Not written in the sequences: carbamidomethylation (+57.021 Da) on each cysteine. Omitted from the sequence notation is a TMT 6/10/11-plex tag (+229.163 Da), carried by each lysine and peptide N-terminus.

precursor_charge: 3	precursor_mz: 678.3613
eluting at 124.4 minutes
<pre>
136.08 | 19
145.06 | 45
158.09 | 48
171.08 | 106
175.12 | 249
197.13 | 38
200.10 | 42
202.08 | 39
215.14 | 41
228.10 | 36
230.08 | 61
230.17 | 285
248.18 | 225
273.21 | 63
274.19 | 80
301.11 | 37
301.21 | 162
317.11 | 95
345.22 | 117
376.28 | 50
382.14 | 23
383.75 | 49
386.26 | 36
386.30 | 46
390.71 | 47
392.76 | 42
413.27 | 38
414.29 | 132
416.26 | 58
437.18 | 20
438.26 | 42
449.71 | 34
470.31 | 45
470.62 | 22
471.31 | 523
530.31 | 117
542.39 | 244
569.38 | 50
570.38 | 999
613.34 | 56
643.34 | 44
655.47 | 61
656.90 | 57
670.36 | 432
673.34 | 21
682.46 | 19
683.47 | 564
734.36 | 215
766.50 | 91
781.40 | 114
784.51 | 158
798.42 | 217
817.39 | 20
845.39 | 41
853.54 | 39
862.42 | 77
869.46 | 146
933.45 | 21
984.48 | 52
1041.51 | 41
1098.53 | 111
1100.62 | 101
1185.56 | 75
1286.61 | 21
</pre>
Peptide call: AIGVLTSGGDAQGM[Oxidation]NAAVR (prob. 0.99)
PTMs: oxidation on M14; Precursor mass error: +2.3 ppm; Bond coverage: 14 of 18; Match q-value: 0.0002; Precursor neutral mass: 2032.062 Da; Order not shown by the fragments: S7-D10, G13-M14
Fragment ions: y1 (175.12), y2 (274.19), y3 (345.22), y4 (416.26), y5 (530.31), y7 (734.36), y8 (862.42), y9 (933.45), b1 (301.21), b2 (414.29), b3 (471.31), b4 (570.38), b5 (683.47), b6 (784.51), b10 (1100.62), y1-NH3 (158.09), y6-CH4SO (613.34), y7-CH4SO (670.36), y8-CH4SO (798.42), y8-NH3 (845.39), y9-CH4SO (869.46), y10-CH4SO (984.48), y11-CH4SO (1041.51), y12-CH4SO (1098.53), y13-CH4SO (1185.56), y14-CH4SO (1286.61), b6-H2O (766.50), b7-H2O (853.54), a1 (273.21), a2 (386.30), a4 (542.39), a5 (655.47), int SG (145.06), int LT-H2O (197.13), int AQ (200.10), int SGG (202.08), int LT (215.14), int GGD (230.08), int GGDA (301.11), int SGGD (317.11), intact tag (230.17)

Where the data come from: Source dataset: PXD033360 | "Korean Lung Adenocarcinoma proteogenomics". Organism: Homo sapiens. Sample details: material: lung tissue; clinical group: never-smoker lung adenocarcinoma without EGFR or ALK alteration; extract: tryptic peptides, high-pH reversed-phase fraction, global proteome; fraction: 4. Enzyme used for proteolysis: trypsin. Instrument: Q Exactive; fragmentation: HCD.